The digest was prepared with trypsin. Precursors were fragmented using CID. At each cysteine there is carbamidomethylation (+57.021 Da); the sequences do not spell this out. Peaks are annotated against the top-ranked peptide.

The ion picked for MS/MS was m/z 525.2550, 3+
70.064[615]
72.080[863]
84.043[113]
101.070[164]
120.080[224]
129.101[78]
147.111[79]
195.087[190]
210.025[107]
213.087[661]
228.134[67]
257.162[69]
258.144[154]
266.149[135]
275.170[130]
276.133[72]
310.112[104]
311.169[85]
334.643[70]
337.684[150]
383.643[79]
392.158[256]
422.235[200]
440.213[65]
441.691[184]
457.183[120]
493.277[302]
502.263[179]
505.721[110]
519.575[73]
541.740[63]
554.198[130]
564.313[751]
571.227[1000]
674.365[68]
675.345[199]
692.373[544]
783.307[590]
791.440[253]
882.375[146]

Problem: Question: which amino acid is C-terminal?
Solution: Lysine, symbol K.

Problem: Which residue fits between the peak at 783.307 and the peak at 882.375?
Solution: Observed 99.068, residue mass 99.068, matched to valine (V).

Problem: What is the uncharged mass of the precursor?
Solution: 1572.743 Da, from (m/z − 1.00728) × 3.

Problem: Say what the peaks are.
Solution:
147.111: y1
275.170: y2
422.235: y3
493.277: y4
564.313: y5
692.373: y6
791.440: y7
502.263: y9^2+
195.087: b2
310.112: b3
457.183: b4
571.227: b5
334.643: b6^2+
783.307: b7
392.158: b7^2+
882.375: b8
441.691: b8^2+
505.721: b9^2+
129.101: y1-H2O
257.162: y2-H2O
258.144: y2-NH3
675.345: y6-NH3
554.198: b5-NH3
383.643: b7-NH3^2+
519.575: precursor-NH3^3+
213.087: internal PD
228.134: internal VQ
276.133: internal FQ
440.213: internal PDVQ
70.064: Imm-P
72.080: Imm-V
84.043: Imm-Q-NH3
101.070: Imm-Q
120.080: Imm-F

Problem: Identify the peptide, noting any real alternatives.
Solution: GHDFNPDVQAAFQK 99%

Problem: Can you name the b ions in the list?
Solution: b2, b3, b4, b5, b6, b7, b8 and b9.

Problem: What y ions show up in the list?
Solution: y1, y2, y3, y4, y5, y6, y7 and y9.